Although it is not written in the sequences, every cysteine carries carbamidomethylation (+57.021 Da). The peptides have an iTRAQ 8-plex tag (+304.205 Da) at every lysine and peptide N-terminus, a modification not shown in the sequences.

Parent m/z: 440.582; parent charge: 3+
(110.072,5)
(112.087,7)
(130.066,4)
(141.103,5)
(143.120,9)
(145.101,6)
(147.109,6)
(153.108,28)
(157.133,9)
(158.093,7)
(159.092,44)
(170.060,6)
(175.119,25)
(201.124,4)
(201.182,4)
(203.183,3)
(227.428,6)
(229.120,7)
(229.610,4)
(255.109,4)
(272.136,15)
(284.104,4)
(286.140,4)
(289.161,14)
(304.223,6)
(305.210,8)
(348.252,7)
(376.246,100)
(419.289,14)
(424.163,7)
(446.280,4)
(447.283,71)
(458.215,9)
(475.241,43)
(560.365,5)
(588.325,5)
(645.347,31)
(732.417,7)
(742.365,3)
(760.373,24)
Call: AALDGLWNR
How sure: 99%
Chemical formula: C52[13C]7H94N17[15N]O16 | Backbone bonds with an ion: 8 of 8 | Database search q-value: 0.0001 | Measured neutral mass: 1318.724 Da | Residues whose order the peaks leave open: none
Peak annotations: 376.246 = b(1), 447.283 = b(2), 159.092 = W immonium, 475.241 = y(3), 645.347 = y(5), 175.119 = y(1), 760.373 = y(6), 272.136 = y(2)-NH3, 289.161 = y(2), 419.289 = a(2), 458.215 = y(3)-NH3, 305.210 = tag ion, 158.093 = y(1)-NH3, 348.252 = a(1), 229.120 = internal LD, 732.417 = b(5), 112.087 = R-NH3 immonium, 588.325 = y(4), 560.365 = b(3), 286.140 = internal LDG, 229.610 = y(3)-NH3^2+, 201.124 = internal LD-CO, 742.365 = y(6)-H2O

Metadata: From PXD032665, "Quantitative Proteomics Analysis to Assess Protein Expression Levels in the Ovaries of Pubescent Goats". Organism(s): Capra hircus. Conditions of this sample: strain: Anhui white goat; material: ovary; itraq mix: prepubertal and pubertal ovaries. Enzymatic digestion was performed using trypsin. Which instrument? Q Exactive HF.